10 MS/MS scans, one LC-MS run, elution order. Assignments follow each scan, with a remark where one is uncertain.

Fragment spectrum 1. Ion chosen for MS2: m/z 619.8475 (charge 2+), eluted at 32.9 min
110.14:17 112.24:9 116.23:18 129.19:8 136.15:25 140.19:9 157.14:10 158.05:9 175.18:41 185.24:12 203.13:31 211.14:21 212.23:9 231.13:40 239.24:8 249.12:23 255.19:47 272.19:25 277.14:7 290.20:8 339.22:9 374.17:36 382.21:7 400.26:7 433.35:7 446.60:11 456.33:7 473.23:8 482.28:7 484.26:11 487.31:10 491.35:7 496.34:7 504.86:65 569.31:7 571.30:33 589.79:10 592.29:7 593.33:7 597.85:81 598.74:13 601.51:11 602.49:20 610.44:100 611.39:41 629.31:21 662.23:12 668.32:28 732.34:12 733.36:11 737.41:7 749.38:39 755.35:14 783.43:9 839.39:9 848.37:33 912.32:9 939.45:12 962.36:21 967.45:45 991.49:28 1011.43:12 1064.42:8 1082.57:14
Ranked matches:
1) TEE[Methyl]VRPLQPR, probable, 90%
Chemical formula: C53H91N17O17; Monoisotopic mass: 1237.6779 Da; Mass error: +2.1 ppm; Backbone bonds with an ion: 8 of 9; Precursor neutral mass: 1237.680 Da
Ions assigned: 610.44 y(5) | 504.86 y(8)++ | 255.19 y(2)-NH3 | 967.45 b(8) | 175.18 y(1) | 231.13 b(2) | 374.17 b(3) | 203.13 a(2) | 272.19 y(2) | 629.31 b(5) | 484.26 b(8)++ | 157.14 y(1)-H2O | 839.39 b(7) | 473.23 b(4) | 496.34 y(4)-NH3 | 569.31 y(9)++ | 433.35 y(7)++ | 592.29 y(5)-H2O | 382.21 y(3)-H2O | 400.26 y(3)

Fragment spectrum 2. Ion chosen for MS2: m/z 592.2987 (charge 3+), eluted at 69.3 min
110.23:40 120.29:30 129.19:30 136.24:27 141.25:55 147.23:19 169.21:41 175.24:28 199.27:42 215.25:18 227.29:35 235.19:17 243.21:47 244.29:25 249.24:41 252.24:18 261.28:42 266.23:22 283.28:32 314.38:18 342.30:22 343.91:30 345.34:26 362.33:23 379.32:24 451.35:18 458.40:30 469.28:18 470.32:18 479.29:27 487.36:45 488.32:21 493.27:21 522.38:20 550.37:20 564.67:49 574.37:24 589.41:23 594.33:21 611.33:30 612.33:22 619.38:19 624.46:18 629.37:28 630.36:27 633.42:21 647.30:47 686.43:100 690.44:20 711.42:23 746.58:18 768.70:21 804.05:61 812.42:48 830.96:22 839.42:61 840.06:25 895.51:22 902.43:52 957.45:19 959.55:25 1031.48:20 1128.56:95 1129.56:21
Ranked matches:
1) PANINHPESEPMIIGR, probable, 90%
Chemical formula: C76H123N23O24S; Monoisotopic mass: 1773.8832 Da; Mass error: -5.0 ppm; Backbone bonds with an ion: 13 of 15; Precursor neutral mass: 1773.874 Da; Cleavage: one end was not made by the enzyme
Ions assigned: 686.43 y(6) | 1128.56 y(10) | 839.42 y(15)++ | 804.05 y(14)++ | 141.25 a(2) | 902.43 y(8) | 564.67 y(10)++ | 647.30 b(6) | 169.21 b(2) | 110.23 Imm-H | 283.28 b(3) | 343.91 y(6)++ | 458.40 y(4) | 629.37 b(6)-H2O | 175.24 y(1) | 345.34 y(3) | 379.32 b(4)-NH3 | 589.41 y(5) | 266.23 b(3)-NH3 | 493.27 b(5)-NH3 | 633.42 y(11)++ | 1129.56 y(10) iso1 | 690.44 y(12)++ | 1031.48 y(9) | 619.38 a(6) | 215.25 y(2)-NH3

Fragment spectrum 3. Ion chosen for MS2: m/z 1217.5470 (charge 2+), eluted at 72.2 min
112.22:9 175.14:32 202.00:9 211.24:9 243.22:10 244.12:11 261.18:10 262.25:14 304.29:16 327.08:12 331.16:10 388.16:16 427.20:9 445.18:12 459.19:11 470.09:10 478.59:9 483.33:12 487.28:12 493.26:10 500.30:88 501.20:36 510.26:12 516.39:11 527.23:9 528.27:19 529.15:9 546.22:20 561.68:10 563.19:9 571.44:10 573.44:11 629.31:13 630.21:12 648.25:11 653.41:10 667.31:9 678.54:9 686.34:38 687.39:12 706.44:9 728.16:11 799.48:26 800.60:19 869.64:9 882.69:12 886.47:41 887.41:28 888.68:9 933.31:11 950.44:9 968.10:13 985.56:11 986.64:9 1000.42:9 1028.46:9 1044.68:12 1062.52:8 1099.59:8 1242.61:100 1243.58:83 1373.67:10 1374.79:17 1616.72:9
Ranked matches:
1) SNQ[Deamidated]NTC[Carbamidomethyl]INQMPC[Carbamidomethyl]VSLGEPVER, likely, 65%
2) SN[Deamidated]QNTC[Carbamidomethyl]INQMPC[Carbamidomethyl]VSLGEPVER, unlikely, 25%
3) SNQN[Deamidated]TC[Carbamidomethyl]INQMPC[Carbamidomethyl]VSLGEPVER, unlikely, 5%
Precursor neutral mass: 2433.079 Da
Ions assigned for the first candidate: 1242.61 y(11) | 500.30 y(4) | 1243.58 y(11) iso1 | 886.47 y(8) | 686.34 y(6) | 501.20 y(4) iso1 | 175.14 y(1) | 887.41 y(8) iso1 | 799.48 y(7) | 546.22 b(5) | 528.27 b(5)-H2O | 304.29 y(2) | 629.31 y(5) | 687.39 y(6) iso1 | 445.18 b(4) | 483.33 y(4)-NH3 | 985.56 y(9) | 573.44 y(10)++ | 933.31 b(8) | 1373.67 y(12) | 331.16 b(3) | 427.20 b(4)-H2O | 986.64 y(9) iso1 | 202.00 b(2)

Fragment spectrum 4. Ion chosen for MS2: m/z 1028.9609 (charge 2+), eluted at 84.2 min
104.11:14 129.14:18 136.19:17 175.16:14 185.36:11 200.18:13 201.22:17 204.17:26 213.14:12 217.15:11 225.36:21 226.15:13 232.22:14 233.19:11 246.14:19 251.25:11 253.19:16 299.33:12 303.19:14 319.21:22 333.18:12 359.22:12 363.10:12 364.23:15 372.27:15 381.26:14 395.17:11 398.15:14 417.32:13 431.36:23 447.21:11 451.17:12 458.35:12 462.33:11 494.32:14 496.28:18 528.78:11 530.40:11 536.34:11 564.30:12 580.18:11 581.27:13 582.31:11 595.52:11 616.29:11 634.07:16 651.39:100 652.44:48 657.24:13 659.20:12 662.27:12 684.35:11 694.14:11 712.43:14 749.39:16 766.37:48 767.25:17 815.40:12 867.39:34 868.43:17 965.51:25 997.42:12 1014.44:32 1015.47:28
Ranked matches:
1) YSMNISM[Oxidation]SLFTN[Deamidated]GQFSGR, probable, 90%
2) YSMNISM[Oxidation]SLFTNGQ[Deamidated]FSGR, unlikely, 5%
Chemical formula: C88H133N23O30S2; Monoisotopic mass: 2055.9030 Da; Mass error: +2.1 ppm; Backbone bonds with an ion: 10 of 17; Protein match: Putative major capsid protein (SPN3US_0075, G5DEG8); Precursor neutral mass: 2055.907 Da
Ions assigned for the first candidate: 651.39 y(6) | 652.44 y(6) iso1 | 766.37 y(7) | 867.39 y(8) | 1014.44 y(9) | 319.21 y(3) | 496.28 b(4) | 868.43 y(8) iso1 | 767.25 y(7) iso1 | 749.39 y(7)-NH3 | 364.23 b(3)-H2O | 175.16 y(1) | 232.22 y(2) | 104.11 Imm-M | 581.27 a(5) | 815.40 a(7) | 564.30 y(10)++ | 251.25 b(2)

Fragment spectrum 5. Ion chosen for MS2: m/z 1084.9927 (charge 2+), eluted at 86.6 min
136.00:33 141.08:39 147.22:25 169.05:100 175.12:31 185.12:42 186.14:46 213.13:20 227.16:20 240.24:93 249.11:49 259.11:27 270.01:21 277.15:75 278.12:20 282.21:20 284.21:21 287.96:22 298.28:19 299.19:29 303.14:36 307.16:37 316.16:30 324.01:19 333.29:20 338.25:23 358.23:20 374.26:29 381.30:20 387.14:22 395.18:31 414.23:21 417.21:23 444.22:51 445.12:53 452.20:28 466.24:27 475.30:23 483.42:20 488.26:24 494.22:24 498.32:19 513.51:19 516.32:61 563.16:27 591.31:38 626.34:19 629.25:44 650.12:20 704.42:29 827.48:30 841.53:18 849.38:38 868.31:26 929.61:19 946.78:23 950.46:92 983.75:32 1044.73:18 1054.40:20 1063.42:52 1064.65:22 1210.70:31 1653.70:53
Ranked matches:
1) M[Oxidation]EPAAPW[Dioxidation]QFITGYYQYR, probable, 85%
Chemical formula: C101H137N23O29S; Monoisotopic mass: 2167.9673 Da; Mass error: +1.6 ppm; Backbone bonds with an ion: 12 of 16; Precursor neutral mass: 2167.971 Da
Ions assigned: 950.46 y(7) | 277.15 b(2) | 516.32 b(5) | 1653.70 y(12) | 445.12 b(4) | 1063.42 y(8) | 249.11 a(2) | 629.25 y(4) | 849.38 y(6) | 136.00 Imm-Y | 1210.70 y(9) | 175.12 y(1) | 827.48 y(12)++ | 374.26 b(3) | 466.24 y(3) | 259.11 b(2)-H2O | 488.26 a(5) | 417.21 a(4) | 338.25 y(2) | 498.32 b(5)-H2O

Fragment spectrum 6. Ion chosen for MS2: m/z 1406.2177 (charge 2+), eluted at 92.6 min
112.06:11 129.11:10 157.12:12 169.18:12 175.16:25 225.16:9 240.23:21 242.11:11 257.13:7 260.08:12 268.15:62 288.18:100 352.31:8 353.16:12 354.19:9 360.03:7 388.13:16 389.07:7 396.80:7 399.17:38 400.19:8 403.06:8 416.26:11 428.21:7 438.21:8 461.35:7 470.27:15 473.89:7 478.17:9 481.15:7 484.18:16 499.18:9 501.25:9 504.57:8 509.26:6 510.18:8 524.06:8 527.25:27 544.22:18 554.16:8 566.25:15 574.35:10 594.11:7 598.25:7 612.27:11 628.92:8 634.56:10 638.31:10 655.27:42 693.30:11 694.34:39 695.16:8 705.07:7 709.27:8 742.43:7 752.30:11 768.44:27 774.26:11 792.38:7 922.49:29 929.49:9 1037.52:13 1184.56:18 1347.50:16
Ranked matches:
1) [Delta:H(2)C(2)]-LQMQQLQQNNIVYFDLDKYDIR, probable, 90%
Monoisotopic mass: 2810.4061 Da; Mass error: +5.2 ppm; Backbone bonds with an ion: 13 of 21; Precursor neutral mass: 2810.421 Da
Ions assigned: 288.18 y(2) | 268.15 b(2) | 655.27 b(5) | 694.34 y(5) | 399.17 b(3) | 922.49 y(7) | 527.25 b(4) | 768.44 b(6) | 175.16 y(1) | 240.23 a(2) | 1184.56 y(9) | 1347.50 y(10) | 566.25 y(4) | 1037.52 y(8) | 157.12 y(1)-H2O | 112.06 a(1) | 638.31 b(5)-NH3 | 499.18 a(4) | 695.16 y(5) iso1 | 400.19 b(3) iso1 | 510.18 b(4)-NH3 | 792.38 y(6)-NH3 | 509.26 b(4)-H2O

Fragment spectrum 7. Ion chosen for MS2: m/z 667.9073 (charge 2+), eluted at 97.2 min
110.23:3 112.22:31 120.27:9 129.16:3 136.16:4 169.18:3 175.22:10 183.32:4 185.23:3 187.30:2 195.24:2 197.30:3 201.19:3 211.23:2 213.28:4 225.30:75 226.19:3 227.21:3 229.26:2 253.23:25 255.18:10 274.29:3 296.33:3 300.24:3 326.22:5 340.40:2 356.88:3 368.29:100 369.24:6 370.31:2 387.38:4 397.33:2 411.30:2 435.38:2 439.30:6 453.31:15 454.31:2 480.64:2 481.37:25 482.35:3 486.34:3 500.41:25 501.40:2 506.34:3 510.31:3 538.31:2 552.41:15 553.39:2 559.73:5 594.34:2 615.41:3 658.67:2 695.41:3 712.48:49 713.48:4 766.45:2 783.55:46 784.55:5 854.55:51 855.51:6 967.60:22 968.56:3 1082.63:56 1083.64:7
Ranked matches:
1) [Delta:H(2)C(2)]-LLDLAAPDIIVR, probable, 90%
Monoisotopic mass: 1333.7969 Da; Mass error: +2.3 ppm; Backbone bonds with an ion: 10 of 11; Precursor neutral mass: 1333.800 Da
Ions assigned: 368.29 b(3) | 225.30 a(2) | 1082.63 y(10) | 854.55 y(8) | 712.48 y(6) | 783.55 y(7) | 112.22 a(1) | 500.41 y(4) | 253.23 b(2) | 481.37 b(4) | 967.60 y(9) | 552.41 b(5) | 453.31 a(4) | 175.22 y(1) | 1083.64 y(10) iso1 | 855.51 y(8) iso1 | 784.55 y(7) iso1 | 713.48 y(6) iso1 | 387.38 y(3) | 356.88 y(6)++ | 615.41 y(5) | 695.41 y(6)-NH3 | 274.29 y(2) | 968.56 y(9) iso1 | 553.39 b(5) iso1 | 501.40 y(4) iso1 | 766.45 y(7)-NH3 | 340.40 a(3)

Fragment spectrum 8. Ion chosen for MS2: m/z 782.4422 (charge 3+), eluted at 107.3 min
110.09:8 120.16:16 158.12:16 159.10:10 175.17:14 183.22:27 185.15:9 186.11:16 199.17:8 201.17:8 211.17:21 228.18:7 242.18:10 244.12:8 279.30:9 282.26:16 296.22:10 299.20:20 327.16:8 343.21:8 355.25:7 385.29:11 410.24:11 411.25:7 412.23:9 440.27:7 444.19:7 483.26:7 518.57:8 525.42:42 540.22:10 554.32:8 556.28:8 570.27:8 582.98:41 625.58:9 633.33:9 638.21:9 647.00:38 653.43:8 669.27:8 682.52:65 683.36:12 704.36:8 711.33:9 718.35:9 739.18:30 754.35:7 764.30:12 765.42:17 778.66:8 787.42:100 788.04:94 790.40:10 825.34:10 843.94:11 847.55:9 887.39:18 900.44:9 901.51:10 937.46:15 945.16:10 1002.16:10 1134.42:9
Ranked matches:
1) VGVTVLMATHDIGLISRRSYR at M+1, possible, 55%
Precursor neutral mass: 2344.305 Da (M+1 peak)
Ions assigned: 787.42 y(13)++ | 682.52 b(7)-H2O | 525.42 y(13)+++ | 158.12 y(1)-NH3 | 937.46 y(7) | 175.17 y(1) | 683.36 b(7)-H2O iso1 | 945.16 y(16)++ | 704.36 b(14)++ | 110.09 Imm-H | 228.18 a(3)

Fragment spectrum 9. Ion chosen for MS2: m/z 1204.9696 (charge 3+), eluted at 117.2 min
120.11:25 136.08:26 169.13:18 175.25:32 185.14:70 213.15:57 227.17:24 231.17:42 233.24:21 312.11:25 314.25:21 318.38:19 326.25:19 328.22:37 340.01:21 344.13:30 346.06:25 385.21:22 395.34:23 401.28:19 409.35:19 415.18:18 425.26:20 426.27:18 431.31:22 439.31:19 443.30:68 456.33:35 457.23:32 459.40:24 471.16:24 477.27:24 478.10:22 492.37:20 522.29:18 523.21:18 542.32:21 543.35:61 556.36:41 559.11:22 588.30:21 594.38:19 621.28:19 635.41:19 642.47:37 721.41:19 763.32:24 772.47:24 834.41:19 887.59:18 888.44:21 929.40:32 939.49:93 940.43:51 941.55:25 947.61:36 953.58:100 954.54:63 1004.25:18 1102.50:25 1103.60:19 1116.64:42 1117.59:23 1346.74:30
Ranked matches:
1) IVTEIFDEVAEAHLIQPTFITEYPAE[Methyl]VSPLAR, unlikely, 30%
2) IVTEIFDEVAEAHLIQPTFITE[Methyl]YPAEVSPLAR, unlikely, 5%
Precursor neutral mass: 3611.887 Da
Ions assigned for the first candidate: 953.58 y(9) | 185.14 a(2) | 443.30 b(4) | 954.54 y(9) iso1 | 543.35 y(5) | 213.15 b(2) | 1116.64 y(10) | 556.36 b(5) | 642.47 y(6) | 947.61 b(8) | 456.33 y(4) | 175.25 y(1) | 929.40 b(8)-H2O | 1346.74 y(12) | 136.08 Imm-Y | 120.11 Imm-F | 477.27 y(9)++ | 314.25 b(3) | 425.26 b(4)-H2O | 439.31 y(4)-NH3 | 1004.25 b(18)++

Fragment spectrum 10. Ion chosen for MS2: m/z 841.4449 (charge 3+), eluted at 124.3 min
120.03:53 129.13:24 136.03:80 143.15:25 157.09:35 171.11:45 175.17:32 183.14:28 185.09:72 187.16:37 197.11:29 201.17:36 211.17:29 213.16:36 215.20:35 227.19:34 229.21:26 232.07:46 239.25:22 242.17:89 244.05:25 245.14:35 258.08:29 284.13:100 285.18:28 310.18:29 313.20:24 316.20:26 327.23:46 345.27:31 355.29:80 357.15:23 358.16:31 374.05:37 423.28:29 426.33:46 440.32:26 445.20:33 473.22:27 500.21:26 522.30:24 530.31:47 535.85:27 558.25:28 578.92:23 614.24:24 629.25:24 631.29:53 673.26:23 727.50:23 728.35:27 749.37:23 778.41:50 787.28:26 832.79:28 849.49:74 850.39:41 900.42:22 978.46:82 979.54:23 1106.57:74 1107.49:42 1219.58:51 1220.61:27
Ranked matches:
1) LGLALAEDEIDYLQEAFTK[Carbamidomethyl]LGR, likely, 70%
Precursor neutral mass: 2521.313 Da
Ions assigned: 284.13 b(3) | 978.46 y(8) | 355.29 b(4) | 136.03 Imm-Y | 849.49 y(7) | 1106.57 y(9) | 631.29 y(5) | 120.03 Imm-F | 1219.58 y(10) | 778.41 y(6) | 530.31 y(4) | 232.07 y(2) | 327.23 y(3)-H2O or a(4) | 171.11 b(2) | 1107.49 y(9) iso1 | 850.39 y(7) iso1 | 157.09 y(1)-H2O | 175.17 y(1) | 345.27 y(3) | 1220.61 y(10) iso1 | 440.32 a(5) | 316.20 y(5)++ | 500.21 y(12)+++ | 143.15 a(2) | 614.24 y(5)-NH3 | 979.54 y(8) iso1 | 749.37 y(12)++

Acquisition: Species of origin: Salmonella phage SPN3US. The sample: material: cells; medium: M9CA medium with glucose. Protease: trypsin. Source instrument: Orbitrap Fusion Lumos. Fragments were measured at unit resolution, so match them within 0.5 m/z.